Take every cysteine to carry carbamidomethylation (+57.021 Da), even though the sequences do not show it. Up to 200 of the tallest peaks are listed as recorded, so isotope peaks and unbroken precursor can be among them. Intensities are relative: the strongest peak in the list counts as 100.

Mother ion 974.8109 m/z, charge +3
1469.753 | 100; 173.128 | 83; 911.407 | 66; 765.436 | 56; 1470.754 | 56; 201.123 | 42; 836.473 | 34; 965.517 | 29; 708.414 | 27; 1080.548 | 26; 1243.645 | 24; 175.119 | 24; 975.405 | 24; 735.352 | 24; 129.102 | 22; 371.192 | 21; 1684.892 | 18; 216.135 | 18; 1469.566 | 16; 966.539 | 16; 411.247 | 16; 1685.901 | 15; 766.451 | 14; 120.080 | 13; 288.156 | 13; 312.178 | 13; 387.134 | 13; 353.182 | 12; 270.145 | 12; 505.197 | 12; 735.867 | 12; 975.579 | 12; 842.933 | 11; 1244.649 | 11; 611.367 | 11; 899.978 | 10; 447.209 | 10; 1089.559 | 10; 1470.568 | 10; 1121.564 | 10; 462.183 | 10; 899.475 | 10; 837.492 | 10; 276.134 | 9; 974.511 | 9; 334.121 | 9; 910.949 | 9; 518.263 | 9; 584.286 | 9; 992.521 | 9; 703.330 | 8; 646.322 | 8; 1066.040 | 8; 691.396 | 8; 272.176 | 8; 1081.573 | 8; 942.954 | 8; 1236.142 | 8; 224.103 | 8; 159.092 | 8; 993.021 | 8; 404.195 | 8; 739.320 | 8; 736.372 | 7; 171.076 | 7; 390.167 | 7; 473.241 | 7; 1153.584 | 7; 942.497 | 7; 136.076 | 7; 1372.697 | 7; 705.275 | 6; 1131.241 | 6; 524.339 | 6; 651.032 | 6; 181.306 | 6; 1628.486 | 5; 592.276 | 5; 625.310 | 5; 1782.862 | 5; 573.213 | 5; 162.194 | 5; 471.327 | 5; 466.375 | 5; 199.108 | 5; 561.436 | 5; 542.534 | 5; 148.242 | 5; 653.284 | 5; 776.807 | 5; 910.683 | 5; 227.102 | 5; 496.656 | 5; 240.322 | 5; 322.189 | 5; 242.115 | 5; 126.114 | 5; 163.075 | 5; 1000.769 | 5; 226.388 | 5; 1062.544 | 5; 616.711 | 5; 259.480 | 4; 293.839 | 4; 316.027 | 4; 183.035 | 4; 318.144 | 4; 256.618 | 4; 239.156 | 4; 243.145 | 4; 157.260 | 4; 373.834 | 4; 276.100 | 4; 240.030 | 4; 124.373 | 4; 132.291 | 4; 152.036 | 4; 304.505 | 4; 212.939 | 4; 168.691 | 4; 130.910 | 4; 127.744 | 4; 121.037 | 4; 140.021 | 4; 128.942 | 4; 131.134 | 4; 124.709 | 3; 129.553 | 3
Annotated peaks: a2 at 173.128; y7 at 765.436; b2 at 201.123; y8 at 836.473; y9 at 965.517; y6 at 708.414; y10 at 1080.548; y1 at 175.119; y13++ at 735.352; b4-H2O at 371.192; int SK at 216.135; y3 at 411.247; immonium F at 120.080; b3 at 288.156; y2 at 312.178; b3-H2O at 270.145; int PEYD at 505.197; y5 at 611.367; int M[Oxidation]WI at 447.209; int QM[Oxidation]W at 462.183; int FQ at 276.134; int M[Oxidation]W at 334.121; b5-H2O at 518.263; b6-H2O at 646.322; y6-NH3 at 691.396; int GPS-H2O at 224.103; immonium W at 159.092; int FQQ at 404.195; int PEY at 390.167; immonium Y at 136.076; int PEYDEA at 705.275; int PE-CO at 199.108; int PE at 227.102; int GPS at 242.115; y10-H2O at 1062.544; int QM[Oxidation] at 276.100
Hits:
- SLSTFQQM[Oxidation]WISKPEYDEAGPSIVHR, confident
Formula: C130H196N34O41S; Calculated monoisotopic mass: 2921.4018 Da; Share of listed intensity explained: 41%; Backbone bonds with an ion: 12 of 24; Source protein: Actin, gamma-enteric smooth muscle (ACTG2, P63267); Residues: 349-373; Organism: Homo sapiens; Precursor neutral mass: 2921.411 Da; Residues whose order the peaks leave open: S1-L2, T4-K12, P13-Y15, S21-I22

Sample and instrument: This one is from Homo sapiens. Sample conditions: clinical group: histologically normal; time: fetal; material: gut; extract: basic reversed-phase peptide fractionation; method: basic reversed-phase fractionation, LTQ Orbitrap Elite; fraction: 02. The data were collected using HCD fragmentation.